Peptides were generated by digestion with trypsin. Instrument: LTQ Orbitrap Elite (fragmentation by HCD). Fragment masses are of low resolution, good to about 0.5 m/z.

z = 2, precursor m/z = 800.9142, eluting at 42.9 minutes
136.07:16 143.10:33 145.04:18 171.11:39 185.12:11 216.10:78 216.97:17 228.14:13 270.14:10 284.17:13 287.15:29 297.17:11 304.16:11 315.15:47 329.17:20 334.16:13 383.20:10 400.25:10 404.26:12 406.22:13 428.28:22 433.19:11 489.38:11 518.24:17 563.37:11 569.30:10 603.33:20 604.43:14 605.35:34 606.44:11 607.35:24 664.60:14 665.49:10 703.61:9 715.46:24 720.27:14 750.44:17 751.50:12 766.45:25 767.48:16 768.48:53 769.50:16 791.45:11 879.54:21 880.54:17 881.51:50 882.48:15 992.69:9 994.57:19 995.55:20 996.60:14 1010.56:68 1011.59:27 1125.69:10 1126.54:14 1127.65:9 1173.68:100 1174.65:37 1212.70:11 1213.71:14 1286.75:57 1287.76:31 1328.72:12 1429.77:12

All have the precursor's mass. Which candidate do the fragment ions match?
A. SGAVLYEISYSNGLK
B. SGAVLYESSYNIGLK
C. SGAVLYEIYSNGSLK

Option C, SGAVLYEIYSNGSLK.

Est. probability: 0.99
Annotation: [(136.07, "imm. Y"), (145.04, "b2"), (216.10, "b3"), (287.15, "a4"), (297.17, "b4-18"), (315.15, "b4"), (400.25, "a5"), (404.26, "y4"), (428.28, "b5"), (518.24, "y5"), (563.37, "a6"), (605.35, "y6"), (606.44, "y6 M+1"), (750.44, "y7-18"), (768.48, "y7"), (769.50, "y7 M+1"), (881.51, "y8"), (882.48, "y8 M+1"), (1010.56, "y9"), (1011.59, "y9 M+1"), (1173.68, "y10"), (1174.65, "y10 M+1"), (1286.75, "y11"), (1287.76, "y11 M+1")]